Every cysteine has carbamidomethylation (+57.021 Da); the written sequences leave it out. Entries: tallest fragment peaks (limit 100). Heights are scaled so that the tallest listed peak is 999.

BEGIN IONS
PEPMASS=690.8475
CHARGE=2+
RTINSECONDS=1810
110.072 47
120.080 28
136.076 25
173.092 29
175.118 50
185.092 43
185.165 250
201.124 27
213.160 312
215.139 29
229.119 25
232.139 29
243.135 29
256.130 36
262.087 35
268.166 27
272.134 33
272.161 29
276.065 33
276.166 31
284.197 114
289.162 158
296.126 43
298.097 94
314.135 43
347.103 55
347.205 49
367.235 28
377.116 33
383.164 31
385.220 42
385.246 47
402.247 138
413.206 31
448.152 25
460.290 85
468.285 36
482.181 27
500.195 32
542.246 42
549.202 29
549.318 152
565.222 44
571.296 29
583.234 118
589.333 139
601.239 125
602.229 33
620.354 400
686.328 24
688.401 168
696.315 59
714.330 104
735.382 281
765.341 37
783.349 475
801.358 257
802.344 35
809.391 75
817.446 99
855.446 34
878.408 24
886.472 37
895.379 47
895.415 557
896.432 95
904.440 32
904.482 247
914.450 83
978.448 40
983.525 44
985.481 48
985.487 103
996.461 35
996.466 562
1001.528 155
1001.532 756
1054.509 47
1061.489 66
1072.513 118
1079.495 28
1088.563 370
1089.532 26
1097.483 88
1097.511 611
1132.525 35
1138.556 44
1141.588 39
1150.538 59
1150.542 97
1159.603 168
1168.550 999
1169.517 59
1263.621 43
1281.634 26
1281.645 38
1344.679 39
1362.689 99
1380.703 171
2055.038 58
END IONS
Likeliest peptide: VLATTCDAFLGGR
Estimated probability: 99%
Modifications: only the fixed ones
Molecular formula: C59H97N17O19S
Calculated mass: 1379.6867 Da
Precursor error: -4.6 ppm
Species: Schistosoma haematobium
Neutral mass: 1379.680 Da
What each peak is: 120.080: imm(F); 173.092: AT internal; 175.118: y1; 185.165: a2; 213.160: b2; 232.139: y2; 262.087: TC internal; 272.134: y3-17; 276.065: CD internal; 284.197: b3; 289.162: y3; 347.103: CDA internal; 367.235: b4-18; 377.116: TCD internal; 385.220: y4-17; 385.246: b4; 402.247: y4; 448.152: TCDA internal; 468.285: b5-18; 549.318: y5; 620.354: y6; 735.382: y7; 895.415: y8; 978.448: y9-18; 996.461: y9; 1079.495: y10-18; 1097.511: y10; 1150.538: y11-18; 1168.550: y11; 1263.621: y12-18; 1281.634: y12; 1380.703: parent

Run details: Derived from Schistosoma haematobium. Conditions of this sample: strain: Egyptian strain. The peptides come from proteins digested with trypsin. Source instrument: TripleTOF 5600.